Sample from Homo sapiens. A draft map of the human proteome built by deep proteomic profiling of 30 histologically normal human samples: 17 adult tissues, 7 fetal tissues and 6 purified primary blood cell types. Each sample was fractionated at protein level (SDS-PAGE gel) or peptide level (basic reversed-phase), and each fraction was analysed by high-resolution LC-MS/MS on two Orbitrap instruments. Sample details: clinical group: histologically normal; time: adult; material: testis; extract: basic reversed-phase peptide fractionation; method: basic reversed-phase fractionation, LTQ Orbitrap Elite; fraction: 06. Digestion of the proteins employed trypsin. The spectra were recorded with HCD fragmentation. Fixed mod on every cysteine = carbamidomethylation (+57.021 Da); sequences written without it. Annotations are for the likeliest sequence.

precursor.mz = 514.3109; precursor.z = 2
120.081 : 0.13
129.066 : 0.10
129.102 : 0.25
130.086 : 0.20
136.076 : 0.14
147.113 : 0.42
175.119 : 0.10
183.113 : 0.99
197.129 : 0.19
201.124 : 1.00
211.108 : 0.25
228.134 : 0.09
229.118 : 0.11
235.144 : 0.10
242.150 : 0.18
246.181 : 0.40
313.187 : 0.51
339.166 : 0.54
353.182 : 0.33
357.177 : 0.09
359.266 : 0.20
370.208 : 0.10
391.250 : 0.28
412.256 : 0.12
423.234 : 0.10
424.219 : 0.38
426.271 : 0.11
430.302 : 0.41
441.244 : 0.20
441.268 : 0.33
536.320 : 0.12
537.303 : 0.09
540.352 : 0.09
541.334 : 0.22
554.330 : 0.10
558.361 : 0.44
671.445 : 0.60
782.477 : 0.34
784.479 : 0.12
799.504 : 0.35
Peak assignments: y1-H2O 129.102; y1-NH3 130.086; y1 147.113; a2 201.124; b2-H2O 211.108; VQ internal 228.134; b2 229.118; QL internal 242.150; y2 246.181; LQA internal 313.187; b3-H2O 339.166; b3 357.177; y3 359.266; QLQ internal 370.208; QAIV internal 412.256; LQAI internal 426.271; y4 430.302; QLQA internal 441.244; y5-NH3 541.334; y5 558.361; y6 671.445; y7-NH3 782.477; y7 799.504
Possible sequences:
  EVQLQAIVK (prob. 0.99)
Formula: C46H82N12O14
Explained intensity: 66%
From protein: S phase cyclin A-associated protein in the endoplasmic reticulum (SCAPER, Q9BY12)
Organism: Homo sapiens